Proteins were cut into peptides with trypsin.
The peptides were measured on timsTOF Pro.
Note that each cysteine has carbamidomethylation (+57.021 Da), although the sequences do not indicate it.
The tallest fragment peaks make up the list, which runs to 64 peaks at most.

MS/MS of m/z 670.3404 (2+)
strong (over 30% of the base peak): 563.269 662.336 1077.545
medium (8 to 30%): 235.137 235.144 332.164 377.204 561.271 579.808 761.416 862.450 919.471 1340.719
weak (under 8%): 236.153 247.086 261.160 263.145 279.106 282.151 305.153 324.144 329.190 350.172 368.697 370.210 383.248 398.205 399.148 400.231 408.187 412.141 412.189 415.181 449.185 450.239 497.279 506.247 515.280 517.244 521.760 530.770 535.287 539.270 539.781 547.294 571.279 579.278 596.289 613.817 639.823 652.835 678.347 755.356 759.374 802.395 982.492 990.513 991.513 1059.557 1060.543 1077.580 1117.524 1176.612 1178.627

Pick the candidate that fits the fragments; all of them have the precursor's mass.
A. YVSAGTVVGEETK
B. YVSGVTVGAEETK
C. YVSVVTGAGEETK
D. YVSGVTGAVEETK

A

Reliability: 0.99
Labelled peaks:
377.20 y3
506.25 y4
563.27 y5
662.34 y6
862.45 y8
919.47 y9
990.51 y10
1077.55 y11
1176.61 y12
350.17 b3
579.28 b6
678.35 b7
579.81 y12-18(2+)
332.16 b3-18
561.27 b6-18
235.14 a2
415.18 int(VGEE)